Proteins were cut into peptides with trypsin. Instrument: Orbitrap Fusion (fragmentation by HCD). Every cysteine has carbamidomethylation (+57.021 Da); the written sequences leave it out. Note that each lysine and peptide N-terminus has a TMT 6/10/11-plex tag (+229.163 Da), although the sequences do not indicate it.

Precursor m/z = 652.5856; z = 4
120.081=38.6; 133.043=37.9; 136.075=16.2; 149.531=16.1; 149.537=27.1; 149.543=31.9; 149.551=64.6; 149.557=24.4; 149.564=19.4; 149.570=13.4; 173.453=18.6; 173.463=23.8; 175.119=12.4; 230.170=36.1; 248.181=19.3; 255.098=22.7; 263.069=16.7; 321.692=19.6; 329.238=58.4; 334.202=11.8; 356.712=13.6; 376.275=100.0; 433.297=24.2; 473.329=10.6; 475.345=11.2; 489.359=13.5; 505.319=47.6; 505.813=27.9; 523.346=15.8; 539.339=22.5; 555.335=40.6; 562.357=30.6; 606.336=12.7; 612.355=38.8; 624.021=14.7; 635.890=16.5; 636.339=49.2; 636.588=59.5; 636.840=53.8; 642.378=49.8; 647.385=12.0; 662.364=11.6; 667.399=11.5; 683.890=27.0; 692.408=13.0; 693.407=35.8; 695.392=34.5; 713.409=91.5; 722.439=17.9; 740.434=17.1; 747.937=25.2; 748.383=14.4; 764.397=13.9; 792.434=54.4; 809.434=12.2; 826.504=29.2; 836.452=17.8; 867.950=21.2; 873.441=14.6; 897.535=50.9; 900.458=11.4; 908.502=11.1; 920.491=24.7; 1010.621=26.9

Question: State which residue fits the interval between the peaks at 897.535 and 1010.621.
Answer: The distance between the peaks is 113.086, which fits the residue mass of leucine or isoleucine (L/I), 113.084.

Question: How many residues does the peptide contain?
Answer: It contains 19 residues.

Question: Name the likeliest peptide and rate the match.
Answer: VPEGTCSDM(ox)DFLIALAHEK (prob. 0.99)

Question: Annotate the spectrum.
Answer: immonium F = 120.081, immonium C(cam) = 133.043, tag ion = 230.170, int. DM(ox) = 263.069, y3++ = 321.692, b1 = 329.238, y1 = 376.275, y2 = 505.319, y7++ = 505.813, b3 = 555.335, y8++ = 562.357, b4 = 612.355, y9++ = 635.890, precursor-CH4SO++++ = 636.588, precursor-CH4SO++++ isotope = 636.840, y3 = 642.378, y10++ = 693.407, b5-H2O = 695.392, b5 = 713.409, y5 = 826.504, y13++ = 867.950, b6 = 873.441, y6 = 897.535, y7 = 1010.621

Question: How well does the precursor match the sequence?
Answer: The error is +0.3 ppm relative to the theoretical m/z of 652.5854.

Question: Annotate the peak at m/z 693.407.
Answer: m/z 693.407 is assigned as y10++, that is, the last 10 residues (DFLIALAHEK), charge 2+.